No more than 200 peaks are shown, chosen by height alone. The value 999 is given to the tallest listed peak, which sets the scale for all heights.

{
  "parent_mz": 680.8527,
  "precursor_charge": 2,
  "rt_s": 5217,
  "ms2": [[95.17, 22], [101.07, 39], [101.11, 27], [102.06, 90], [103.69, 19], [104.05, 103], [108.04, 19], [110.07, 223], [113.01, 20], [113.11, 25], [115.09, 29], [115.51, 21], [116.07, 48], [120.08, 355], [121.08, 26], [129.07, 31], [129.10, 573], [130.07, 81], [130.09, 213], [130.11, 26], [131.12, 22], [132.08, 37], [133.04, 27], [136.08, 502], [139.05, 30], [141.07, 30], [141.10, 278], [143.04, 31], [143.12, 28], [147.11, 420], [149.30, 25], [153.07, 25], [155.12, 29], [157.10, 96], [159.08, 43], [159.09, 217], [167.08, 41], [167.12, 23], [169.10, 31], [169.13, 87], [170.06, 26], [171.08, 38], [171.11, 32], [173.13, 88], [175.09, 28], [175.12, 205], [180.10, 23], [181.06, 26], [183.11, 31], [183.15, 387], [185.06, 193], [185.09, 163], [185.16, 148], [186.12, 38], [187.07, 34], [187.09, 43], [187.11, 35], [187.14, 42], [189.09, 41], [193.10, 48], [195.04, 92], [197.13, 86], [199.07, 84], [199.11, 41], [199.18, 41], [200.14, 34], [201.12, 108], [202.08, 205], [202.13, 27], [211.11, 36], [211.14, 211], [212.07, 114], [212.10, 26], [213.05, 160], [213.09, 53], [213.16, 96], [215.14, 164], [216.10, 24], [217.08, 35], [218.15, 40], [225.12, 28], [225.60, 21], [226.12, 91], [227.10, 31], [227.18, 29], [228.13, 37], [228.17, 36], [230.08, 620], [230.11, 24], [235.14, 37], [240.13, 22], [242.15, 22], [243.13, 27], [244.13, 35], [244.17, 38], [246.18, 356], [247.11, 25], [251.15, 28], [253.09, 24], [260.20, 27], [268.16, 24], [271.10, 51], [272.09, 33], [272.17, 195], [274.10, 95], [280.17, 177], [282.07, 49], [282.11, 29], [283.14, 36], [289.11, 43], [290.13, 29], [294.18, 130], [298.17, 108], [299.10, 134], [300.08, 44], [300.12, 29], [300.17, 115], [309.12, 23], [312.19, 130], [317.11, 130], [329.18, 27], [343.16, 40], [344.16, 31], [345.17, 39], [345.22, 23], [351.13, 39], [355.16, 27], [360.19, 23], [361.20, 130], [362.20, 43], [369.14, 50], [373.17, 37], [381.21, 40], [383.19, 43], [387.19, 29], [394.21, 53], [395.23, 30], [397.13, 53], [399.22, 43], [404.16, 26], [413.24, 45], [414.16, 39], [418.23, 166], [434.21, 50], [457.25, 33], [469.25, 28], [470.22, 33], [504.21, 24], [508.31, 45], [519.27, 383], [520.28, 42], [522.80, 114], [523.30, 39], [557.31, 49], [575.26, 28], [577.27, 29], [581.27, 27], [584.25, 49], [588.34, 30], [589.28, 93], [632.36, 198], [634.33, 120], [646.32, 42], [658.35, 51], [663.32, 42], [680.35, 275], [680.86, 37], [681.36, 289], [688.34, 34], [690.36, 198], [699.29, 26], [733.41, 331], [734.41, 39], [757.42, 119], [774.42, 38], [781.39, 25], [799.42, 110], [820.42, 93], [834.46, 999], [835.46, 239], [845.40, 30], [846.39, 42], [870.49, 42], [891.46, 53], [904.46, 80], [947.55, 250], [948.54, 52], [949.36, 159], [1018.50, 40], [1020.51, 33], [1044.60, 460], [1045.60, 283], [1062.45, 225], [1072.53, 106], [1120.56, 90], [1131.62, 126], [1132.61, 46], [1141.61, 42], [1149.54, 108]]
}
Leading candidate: DNSPITTITGDVK
Certainty: 99%
Alternatives: -
Precursor mass error: +2.0 ppm
Annotation: 101.11 imm. K, 129.10 y1-18, 130.09 y1-17, 130.11 y1-18 13C, 147.11 y1, 202.08 a2, 212.07 b2-18, 213.05 b2-17, 228.17 y2-18, 230.08 b2, 246.18 y2, 274.10 internal TGD, 280.17 internal SPI-18, 289.11 a3, 294.18 internal PIT-18, 298.17 internal SPI, 299.10 b3-18, 300.08 b3-17, 312.19 internal PIT, 317.11 b3, 373.17 internal TGDV, 387.19 internal ITGD, 397.13 b4-17, 399.22 internal SPIT, 413.24 internal PITT, 414.16 b4, 418.23 y4, 519.27 y5, 520.28 y5 13C, 522.80 y10^2, 523.30 y10^2 13C, 557.31 y11-18^2, 632.36 y6, 733.41 y7, 734.41 y7 13C, 834.46 y8, 835.46 y8 13C, 947.55 y9, 1044.60 y10, 1045.60 y10 13C, 1131.62 y11

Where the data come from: Sampled organism(s): Mytilus edulis. The sample: material: digestive gland mitochondria; extract: phosphoprotein enrichment; treatment: hypoxia-reoxygenation (10 min anoxia, 15 min reoxygenation). Enzyme used for proteolysis: trypsin. Spectrometer: Q Exactive.